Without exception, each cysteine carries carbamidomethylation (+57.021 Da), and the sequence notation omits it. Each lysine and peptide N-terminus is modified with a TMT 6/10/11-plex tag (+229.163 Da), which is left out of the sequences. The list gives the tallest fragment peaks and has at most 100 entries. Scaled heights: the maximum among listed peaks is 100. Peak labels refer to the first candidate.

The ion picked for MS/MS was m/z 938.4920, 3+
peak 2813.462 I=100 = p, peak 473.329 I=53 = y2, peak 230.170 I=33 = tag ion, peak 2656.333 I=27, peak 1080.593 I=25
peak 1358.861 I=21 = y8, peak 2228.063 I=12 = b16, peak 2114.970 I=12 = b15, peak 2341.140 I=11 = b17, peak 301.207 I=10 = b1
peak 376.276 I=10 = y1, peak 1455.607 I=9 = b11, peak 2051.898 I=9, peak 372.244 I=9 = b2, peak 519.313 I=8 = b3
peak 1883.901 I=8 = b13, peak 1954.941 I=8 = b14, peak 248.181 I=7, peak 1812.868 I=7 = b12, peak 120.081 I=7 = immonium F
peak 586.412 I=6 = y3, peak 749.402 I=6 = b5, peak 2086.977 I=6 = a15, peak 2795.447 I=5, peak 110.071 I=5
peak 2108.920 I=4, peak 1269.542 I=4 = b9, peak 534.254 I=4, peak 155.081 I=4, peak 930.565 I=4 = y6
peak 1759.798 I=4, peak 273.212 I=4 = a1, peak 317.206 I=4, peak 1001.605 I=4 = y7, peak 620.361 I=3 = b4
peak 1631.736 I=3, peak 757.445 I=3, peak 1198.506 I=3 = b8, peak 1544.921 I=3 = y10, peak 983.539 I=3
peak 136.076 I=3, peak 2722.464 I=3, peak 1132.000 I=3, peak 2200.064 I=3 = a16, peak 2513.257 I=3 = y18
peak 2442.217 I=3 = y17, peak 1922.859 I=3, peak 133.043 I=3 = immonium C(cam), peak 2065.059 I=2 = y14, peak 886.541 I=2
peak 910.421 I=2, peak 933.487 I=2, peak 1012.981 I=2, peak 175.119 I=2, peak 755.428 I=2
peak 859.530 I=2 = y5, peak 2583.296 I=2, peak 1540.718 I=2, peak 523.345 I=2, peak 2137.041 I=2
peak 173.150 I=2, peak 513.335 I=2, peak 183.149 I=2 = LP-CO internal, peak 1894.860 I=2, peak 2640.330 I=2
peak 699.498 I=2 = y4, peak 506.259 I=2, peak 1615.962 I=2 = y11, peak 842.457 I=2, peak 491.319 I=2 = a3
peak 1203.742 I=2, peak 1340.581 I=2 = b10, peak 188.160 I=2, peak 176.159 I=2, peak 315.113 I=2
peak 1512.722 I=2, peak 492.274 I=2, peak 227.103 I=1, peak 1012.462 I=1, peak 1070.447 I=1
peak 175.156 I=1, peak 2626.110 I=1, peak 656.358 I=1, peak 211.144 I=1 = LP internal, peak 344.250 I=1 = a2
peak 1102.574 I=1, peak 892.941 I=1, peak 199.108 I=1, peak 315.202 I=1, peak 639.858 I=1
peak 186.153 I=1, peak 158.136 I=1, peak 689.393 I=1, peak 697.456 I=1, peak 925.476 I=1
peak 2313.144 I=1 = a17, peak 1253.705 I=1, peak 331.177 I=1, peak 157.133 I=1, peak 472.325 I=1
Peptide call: AAFTECCQ(deam)AADKAACLLPK
Certainty: very likely, 95%
Mods: deamidation on Q8 | Chemical formula: C113[13C]12H204N27[15N]3O36S3 | Calculated monoisotopic mass: 2812.4530 Da | Explained intensity: 68% | Backbone bonds with an ion: 16 of 18 | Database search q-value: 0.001 | Organism: Homo sapiens | Observed mass: 2812.454 Da

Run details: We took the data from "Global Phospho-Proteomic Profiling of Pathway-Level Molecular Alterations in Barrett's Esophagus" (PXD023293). This sample is of Homo sapiens origin. Peptides were produced with trypsin as the protease. The data come from Q Exactive HF-X. These are deconvoluted peaks, so an ion of higher charge, the precursor included, can appear at its 1+ m/z.